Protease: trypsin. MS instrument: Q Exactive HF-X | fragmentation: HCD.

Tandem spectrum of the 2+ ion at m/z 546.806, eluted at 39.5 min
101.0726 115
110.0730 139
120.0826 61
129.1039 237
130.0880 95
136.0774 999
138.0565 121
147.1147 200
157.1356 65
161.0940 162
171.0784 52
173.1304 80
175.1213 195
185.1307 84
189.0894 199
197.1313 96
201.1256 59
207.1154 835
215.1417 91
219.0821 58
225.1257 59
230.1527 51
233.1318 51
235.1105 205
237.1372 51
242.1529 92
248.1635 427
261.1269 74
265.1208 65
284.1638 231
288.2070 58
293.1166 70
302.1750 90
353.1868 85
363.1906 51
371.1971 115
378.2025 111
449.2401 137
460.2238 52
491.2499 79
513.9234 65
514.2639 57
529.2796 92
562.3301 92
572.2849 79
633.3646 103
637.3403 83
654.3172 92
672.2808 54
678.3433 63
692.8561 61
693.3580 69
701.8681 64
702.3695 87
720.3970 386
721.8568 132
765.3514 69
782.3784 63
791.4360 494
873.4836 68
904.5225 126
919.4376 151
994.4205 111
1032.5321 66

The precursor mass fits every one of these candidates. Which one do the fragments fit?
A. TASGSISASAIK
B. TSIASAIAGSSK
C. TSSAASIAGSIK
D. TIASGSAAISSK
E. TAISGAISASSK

The peptide is TSIASAIAGSSK (B).

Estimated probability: 0.99
Fragment matches:
y1-H2O: 129.10
y1-NH3: 130.09
y1: 147.11
a2: 161.09
b2-H2O: 171.08
b2: 189.09
internal IAG: 242.15
b3-H2O: 284.16
b3: 302.18
y4: 378.20
y5: 449.24
y6: 562.33
y7: 633.36
y8: 720.40
y9: 791.44
y10: 904.52